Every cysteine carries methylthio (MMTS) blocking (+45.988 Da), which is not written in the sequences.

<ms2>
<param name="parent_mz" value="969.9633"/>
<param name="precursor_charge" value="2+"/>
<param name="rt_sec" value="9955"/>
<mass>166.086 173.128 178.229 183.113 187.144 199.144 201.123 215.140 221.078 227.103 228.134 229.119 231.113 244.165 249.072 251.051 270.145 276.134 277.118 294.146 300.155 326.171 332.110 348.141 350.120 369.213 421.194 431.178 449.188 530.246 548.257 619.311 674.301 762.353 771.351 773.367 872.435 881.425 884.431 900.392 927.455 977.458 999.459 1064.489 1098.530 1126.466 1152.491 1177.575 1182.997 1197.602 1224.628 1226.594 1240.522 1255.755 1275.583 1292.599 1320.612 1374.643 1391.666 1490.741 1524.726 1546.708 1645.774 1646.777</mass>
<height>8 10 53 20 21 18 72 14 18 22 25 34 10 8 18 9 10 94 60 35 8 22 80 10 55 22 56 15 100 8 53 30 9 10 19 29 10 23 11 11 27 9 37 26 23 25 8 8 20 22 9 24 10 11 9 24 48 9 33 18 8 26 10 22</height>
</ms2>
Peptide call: VTCVVVDISKDDPEVQF
Est. probability: 99%
Other candidates: none found
Chemical formula: C84H135N19O29S2 | Bonds covered: 12 of 16 | Measured neutral mass: 1937.912 Da | Peptide ends: one end was not made by the enzyme
Labelled peaks: 166.086 y1 | 294.146 y2 | 619.311 y5 | 977.458 y8 | 1064.489 y9 | 1177.575 y10 | 1292.599 y11 | 1391.666 y12 | 1490.741 y13 | 201.123 b2 | 350.120 b3 | 449.188 b4 | 548.257 b5 | 762.353 b7 | 1320.612 b12 | 1546.708 b14 | 1645.774 b15 | 276.134 y2-H2O | 277.118 y2-NH3 | 1275.583 y11-NH3 | 1374.643 y12-NH3 | 183.113 b2-H2O | 332.110 b3-H2O | 431.178 b4-H2O | 530.246 b5-H2O | 173.128 a2 | 421.194 a4 | 199.144 internal-VV | 221.078 internal-CV-CO | 227.103 internal-PE | 228.134 internal-VQ | 229.119 internal-DI | 249.072 internal-CV | 251.051 internal-TC | 326.171 internal-PEV | 348.141 internal-CVV

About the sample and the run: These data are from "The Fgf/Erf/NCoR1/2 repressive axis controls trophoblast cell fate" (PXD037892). organism=Mus musculus. Sample conditions: strain: TSGFP trophoblast stem cell line; material: trophoblast stem cells; genotype: Tbl1x-3xFlag overexpression; treatment: PD0325901; dose: 3 µM; extract: anti-FLAG co-immunoprecipitation of nuclear extract, on-bead digest; method: Orbitrap Fusion Lumos. Cleaved with trypsin. Fragmentation used: HCD.